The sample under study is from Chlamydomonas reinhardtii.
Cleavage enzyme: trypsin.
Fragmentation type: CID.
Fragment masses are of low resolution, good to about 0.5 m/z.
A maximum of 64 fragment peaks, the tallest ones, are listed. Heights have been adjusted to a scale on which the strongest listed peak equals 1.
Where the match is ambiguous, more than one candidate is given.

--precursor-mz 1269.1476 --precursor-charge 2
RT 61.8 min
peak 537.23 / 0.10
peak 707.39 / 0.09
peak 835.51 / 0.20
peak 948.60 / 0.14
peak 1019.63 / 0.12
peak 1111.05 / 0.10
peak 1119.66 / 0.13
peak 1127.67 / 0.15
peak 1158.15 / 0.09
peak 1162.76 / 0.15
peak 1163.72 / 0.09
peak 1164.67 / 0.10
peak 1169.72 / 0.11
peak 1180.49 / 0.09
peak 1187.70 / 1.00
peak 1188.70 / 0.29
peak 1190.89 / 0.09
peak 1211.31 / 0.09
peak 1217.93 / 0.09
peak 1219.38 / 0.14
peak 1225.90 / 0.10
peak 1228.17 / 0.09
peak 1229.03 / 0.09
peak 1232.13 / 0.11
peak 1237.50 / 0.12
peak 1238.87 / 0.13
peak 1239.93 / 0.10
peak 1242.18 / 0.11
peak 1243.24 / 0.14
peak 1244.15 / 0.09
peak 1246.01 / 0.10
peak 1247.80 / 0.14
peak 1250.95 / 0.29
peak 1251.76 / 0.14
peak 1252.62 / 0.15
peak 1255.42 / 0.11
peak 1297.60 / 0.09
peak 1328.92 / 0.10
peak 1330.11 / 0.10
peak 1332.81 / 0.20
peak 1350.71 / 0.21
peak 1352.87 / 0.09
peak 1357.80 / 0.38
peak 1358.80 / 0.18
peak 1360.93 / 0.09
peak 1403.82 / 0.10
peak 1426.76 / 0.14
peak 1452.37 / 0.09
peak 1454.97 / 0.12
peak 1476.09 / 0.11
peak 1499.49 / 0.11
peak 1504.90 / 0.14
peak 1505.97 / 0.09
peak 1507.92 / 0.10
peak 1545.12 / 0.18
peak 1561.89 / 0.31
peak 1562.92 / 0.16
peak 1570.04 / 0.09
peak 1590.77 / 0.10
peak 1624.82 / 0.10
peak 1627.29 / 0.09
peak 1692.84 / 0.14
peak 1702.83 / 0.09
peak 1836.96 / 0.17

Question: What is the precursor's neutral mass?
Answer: The calculation (m/z − 1.00728) × 2 returns 2536.281 Da.

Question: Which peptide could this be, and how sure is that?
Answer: WISSGGLGSMGFGLPAALGAAVAFDGK [near certain, 99%]

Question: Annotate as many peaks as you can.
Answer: {"y(5)": 537.23, "y(7)": 707.39, "y(9)": 835.51, "y(10)": 948.60, "y(11)": 1019.63, "y(25)++": 1119.66, "y(13)-H2O": 1169.72, "b(12)": 1180.49, "y(13)": 1187.70, "y(13) isotope": 1188.70, "b(13)": 1237.50, "b(14)": 1350.71, "y(15)": 1357.80, "y(15) isotope": 1358.80, "y(16)": 1504.90, "y(16) isotope": 1505.97, "y(17)": 1561.89, "y(17) isotope": 1562.92, "y(18)": 1692.84, "b(18)": 1702.83, "y(20)": 1836.96}

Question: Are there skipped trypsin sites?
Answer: No.